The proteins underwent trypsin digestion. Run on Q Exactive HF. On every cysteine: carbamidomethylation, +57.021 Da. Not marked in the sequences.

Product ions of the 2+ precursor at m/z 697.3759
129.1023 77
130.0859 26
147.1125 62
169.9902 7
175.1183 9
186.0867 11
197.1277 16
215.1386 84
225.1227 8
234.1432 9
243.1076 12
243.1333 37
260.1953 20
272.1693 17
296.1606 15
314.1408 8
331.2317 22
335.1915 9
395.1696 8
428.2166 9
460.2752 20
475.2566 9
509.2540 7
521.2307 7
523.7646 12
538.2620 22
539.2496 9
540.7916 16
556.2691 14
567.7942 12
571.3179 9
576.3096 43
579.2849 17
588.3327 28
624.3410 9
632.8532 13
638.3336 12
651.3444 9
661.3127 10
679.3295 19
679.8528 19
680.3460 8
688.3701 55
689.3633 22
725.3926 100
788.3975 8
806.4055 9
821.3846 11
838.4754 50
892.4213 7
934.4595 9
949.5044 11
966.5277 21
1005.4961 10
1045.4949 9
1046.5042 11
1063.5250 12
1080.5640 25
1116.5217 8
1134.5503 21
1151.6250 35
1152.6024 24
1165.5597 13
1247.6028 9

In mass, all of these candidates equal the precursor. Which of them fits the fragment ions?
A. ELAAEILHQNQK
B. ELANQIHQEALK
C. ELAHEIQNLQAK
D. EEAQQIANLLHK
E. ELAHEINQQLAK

B, which is ELANQIHQEALK.

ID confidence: 99%
Assignments: 725.3926 = y(6) | 215.1386 = a(2) | 129.1023 = y(1)-H2O | 147.1125 = y(1) | 688.3701 = parent-H2O++ | 838.4754 = y(7) | 576.3096 = y(10)++ | 243.1333 = b(2) | 1151.6250 = y(10) | 588.3327 = y(5) | 130.0859 = y(1)-NH3 | 1080.5640 = y(9) | 538.2620 = b(5)-H2O | 331.2317 = y(3) | 1134.5503 = b(10) | 966.5277 = y(8) | 460.2752 = y(4) | 260.1953 = y(2) | 540.7916 = y(9)++ | 296.1606 = b(3)-H2O | 556.2691 = b(5) | 632.8532 = y(11)++ | 243.1076 = int(NQ) | 567.7942 = y(10)-NH3++ | 1063.5250 = b(9) | 186.0867 = int(AN) | 949.5044 = y(8)-NH3 | 1046.5042 = b(9)-H2O M+1 | 1045.4949 = b(9)-H2O | 475.2566 = y(8)-NH3++ | 539.2496 = b(5)-NH3 | 806.4055 = b(7) | 624.3410 = y(11)-NH3++ | 934.4595 = b(8) | 428.2166 = b(4) | 651.3444 = b(6)-H2O | 788.3975 = b(7)-H2O | 225.1227 = b(2)-H2O